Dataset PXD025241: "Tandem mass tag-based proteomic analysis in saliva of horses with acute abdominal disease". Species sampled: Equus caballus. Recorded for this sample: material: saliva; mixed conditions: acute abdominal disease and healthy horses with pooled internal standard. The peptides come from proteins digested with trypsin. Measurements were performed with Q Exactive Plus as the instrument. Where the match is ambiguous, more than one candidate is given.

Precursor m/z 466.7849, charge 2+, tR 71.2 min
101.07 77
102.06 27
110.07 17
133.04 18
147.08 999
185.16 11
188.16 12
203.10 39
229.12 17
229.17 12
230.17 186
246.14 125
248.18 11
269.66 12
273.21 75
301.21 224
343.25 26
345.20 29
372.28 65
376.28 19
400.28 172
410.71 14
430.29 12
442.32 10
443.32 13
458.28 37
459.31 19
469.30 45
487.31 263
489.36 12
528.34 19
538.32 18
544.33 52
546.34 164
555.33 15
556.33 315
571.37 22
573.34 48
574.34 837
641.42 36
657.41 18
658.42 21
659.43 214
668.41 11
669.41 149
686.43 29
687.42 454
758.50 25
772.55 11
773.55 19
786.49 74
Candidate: [+229.1629]-AVSSLVQ
Probability: 0.99
Calculated monoisotopic mass: 931.5541 Da
Share of listed intensity explained: 87%
Cleavages seen: 6 of 6
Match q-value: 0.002
Measured neutral mass: 931.555 Da
Cleavage: one end was not made by the enzyme
Order taken from the database: none
Interpreted peaks: {"147.08": "y1", "574.34": "b4", "687.42": "b5", "556.33": "b4-H2O", "487.31": "b3", "301.21": "b1", "659.43": "a5", "230.17": "tag ion", "400.28": "b2", "546.34": "a4", "669.41": "b5-H2O", "246.14": "y2", "101.07": "imm Q", "273.21": "a1", "786.49": "b6", "372.28": "a2", "469.30": "b3-H2O", "758.50": "a6", "459.31": "a3", "229.12": "y2-NH3"}